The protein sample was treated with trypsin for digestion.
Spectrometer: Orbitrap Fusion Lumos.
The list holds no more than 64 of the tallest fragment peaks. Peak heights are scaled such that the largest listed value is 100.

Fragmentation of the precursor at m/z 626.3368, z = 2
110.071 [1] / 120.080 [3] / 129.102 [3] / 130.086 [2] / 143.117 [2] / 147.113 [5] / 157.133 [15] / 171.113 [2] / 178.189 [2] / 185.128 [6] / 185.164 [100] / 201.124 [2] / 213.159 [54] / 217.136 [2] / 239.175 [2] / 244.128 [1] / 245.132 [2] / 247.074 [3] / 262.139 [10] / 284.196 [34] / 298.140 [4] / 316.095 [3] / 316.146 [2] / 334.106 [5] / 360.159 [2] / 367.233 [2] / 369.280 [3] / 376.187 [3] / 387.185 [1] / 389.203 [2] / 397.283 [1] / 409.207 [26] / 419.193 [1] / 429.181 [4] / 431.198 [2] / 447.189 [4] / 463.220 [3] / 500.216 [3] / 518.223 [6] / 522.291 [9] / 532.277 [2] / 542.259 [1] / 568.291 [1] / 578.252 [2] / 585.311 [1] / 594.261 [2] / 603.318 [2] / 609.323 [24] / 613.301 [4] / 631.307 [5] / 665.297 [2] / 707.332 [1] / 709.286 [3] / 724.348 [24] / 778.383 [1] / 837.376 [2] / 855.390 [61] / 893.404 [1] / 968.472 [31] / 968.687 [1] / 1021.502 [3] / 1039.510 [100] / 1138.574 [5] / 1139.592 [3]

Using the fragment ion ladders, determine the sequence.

The precursor appears at m/z 626.3368 with charge 2+; its neutral mass is 1250.659 Da.

y ladder (C-terminus first), start = water + proton (19.018):
y1 147.113: +128.095 = K
y2 262.139: +115.026 = D
y3 409.207: +147.068 = F
y4 522.291: +113.084 = L/I
y5 609.323: +87.032 = S
y6 724.348: +115.025 = D
y7 855.390: +131.042 = M
y8 968.472: +113.082 = L/I
y9 1039.510: +71.038 = A
y10 1138.574: +99.064 = V
Interval from the last y ion to the full peptide (MH+): 113.09 = L/I

b series from the N-terminal end, starting value H+ (1.007):
b2 213.159: +212.152 = a gap that could be L/I + V
b3 284.196: +71.037 = A
b4 397.283: +113.087 = L/I

Match: LVAIMDSLFDK, calculated mass 1250.658 Da. The steps do not tell L from I, so the letters chosen there are not shown by the ladders.

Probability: 0.99
Peak labels: 120.080 -> immonium F | 129.102 -> y1-H2O+ | 130.086 -> y1-NH3+ | 143.117 -> VA-CO internal | 147.113 -> y1+ | 157.133 -> AI-CO internal | 171.113 -> VA internal | 185.128 -> AI internal | 185.164 -> a2+ | 201.124 -> SL internal | 213.159 -> b2+ | 217.136 -> IM-CO internal | 244.128 -> y2-H2O+ | 245.132 -> IM internal | 247.074 -> MD internal | 262.139 -> y2+ | 284.196 -> b3+ | 316.095 -> MDS-H2O internal | 334.106 -> MDS internal | 360.159 -> IMD internal | 376.187 -> LFD internal | 397.283 -> b4+ | 409.207 -> y3+ | 419.193 -> y7-H2O++ | 431.198 -> AIMD internal | 447.189 -> IMDS internal | 463.220 -> DSLF internal | 522.291 -> y4+ | 609.323 -> y5+ | 724.348 -> y6+ | 837.376 -> y7-H2O+ | 855.390 -> y7+ | 968.472 -> y8+ | 1021.502 -> y9-H2O+ | 1039.510 -> y9+ | 1138.574 -> y10+